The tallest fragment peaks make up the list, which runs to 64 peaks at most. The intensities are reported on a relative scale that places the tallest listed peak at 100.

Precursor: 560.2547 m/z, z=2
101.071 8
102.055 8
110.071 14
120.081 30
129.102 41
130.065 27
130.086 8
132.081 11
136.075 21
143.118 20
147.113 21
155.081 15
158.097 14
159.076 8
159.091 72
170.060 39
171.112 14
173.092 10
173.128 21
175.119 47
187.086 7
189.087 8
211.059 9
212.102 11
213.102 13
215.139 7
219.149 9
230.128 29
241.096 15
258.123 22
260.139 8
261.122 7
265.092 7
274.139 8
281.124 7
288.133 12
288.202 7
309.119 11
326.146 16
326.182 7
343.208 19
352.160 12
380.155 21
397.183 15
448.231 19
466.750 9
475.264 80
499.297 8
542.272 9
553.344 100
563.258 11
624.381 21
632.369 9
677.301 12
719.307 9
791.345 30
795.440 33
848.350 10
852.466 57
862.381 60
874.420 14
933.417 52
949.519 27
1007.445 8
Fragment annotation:
m/z 175.119: y1
m/z 288.202: y2
m/z 448.231: y3
m/z 563.258: y4
m/z 677.301: y5
m/z 791.345: y6
m/z 862.381: y7
m/z 933.417: y8
m/z 258.123: b2
m/z 230.128: a2
m/z 159.091: immonium W
Possible identities:
1) WAANNDC[Carbamidomethyl]IR (99%)
Modified residues: carbamidomethylation on C7; Calculated monoisotopic mass: 1118.4927 Da; Backbone bonds with an ion: 8 of 8

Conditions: The analysed material came from Actinia fragacea. The sample: material: nematocysts; extract: SDT buffer protein extract, trypsin digest. The sample was digested using trypsin. The instrument used was Q Exactive HF.